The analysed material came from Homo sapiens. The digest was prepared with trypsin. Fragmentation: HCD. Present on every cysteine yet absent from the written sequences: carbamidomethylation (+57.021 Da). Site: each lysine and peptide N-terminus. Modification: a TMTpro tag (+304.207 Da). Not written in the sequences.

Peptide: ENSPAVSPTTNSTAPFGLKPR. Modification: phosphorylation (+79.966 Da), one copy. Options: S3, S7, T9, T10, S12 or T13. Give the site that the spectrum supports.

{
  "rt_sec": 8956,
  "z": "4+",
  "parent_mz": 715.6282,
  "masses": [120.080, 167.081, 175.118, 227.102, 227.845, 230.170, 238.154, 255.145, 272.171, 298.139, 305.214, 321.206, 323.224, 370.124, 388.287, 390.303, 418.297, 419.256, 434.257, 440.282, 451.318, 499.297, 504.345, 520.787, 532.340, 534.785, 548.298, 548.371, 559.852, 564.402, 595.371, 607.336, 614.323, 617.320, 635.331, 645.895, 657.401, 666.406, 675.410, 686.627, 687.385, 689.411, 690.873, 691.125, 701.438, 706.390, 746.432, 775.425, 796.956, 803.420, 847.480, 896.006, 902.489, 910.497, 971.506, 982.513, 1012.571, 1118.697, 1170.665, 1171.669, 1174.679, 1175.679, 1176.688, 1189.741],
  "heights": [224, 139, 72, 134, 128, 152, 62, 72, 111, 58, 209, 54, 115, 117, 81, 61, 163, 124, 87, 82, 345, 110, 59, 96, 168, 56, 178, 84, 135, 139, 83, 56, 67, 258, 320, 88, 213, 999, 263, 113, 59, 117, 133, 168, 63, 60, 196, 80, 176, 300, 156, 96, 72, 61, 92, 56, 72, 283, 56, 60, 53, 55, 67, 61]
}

The site is S7, that is, ENSPAVS(+79.97)PTTNSTAPFGLKPR. When tested against y13++ at 847.480 and y14++ at 896.006, the placement at S7 holds and the placement at T9 does not. There is a fit between y12++ at 796.956, y13++ at 847.480 and y14++ at 896.006 and S7, and none between y12++ at 796.956, y13++ at 847.480 and y14++ at 896.006 and T10. The modification must be on S7, not on S3, to fit b3+ at 635.331, b5+ at 803.420 and b6+ at 902.489.

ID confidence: almost certain
Marked peaks:
| m/z | ion |
|---|---|
| 175.118 | y1+ |
| 272.171 | y2+ |
| 1118.697 | y7+ |
| 559.852 | y7++ |
| 1189.741 | y8+ |
| 595.371 | y8++ |
| 645.895 | y9++ |
| 689.411 | y10++ |
| 746.432 | y11++ |
| 796.956 | y12++ |
| 847.480 | y13++ |
| 896.006 | y14++ |
| 434.257 | b1+ |
| 548.298 | b2+ |
| 635.331 | b3+ |
| 803.420 | b5+ |
| 902.489 | b6+ |
| 255.145 | y2-NH3+ |
| 617.320 | b3-H2O+ |
| 971.506 | b7-H3PO4+ |
| 607.336 | a3+ |
| 775.425 | a5+ |
| 691.125 | parent-H3PO4++++ |
| 120.080 | Imm-F |
| 305.214 | whole tag |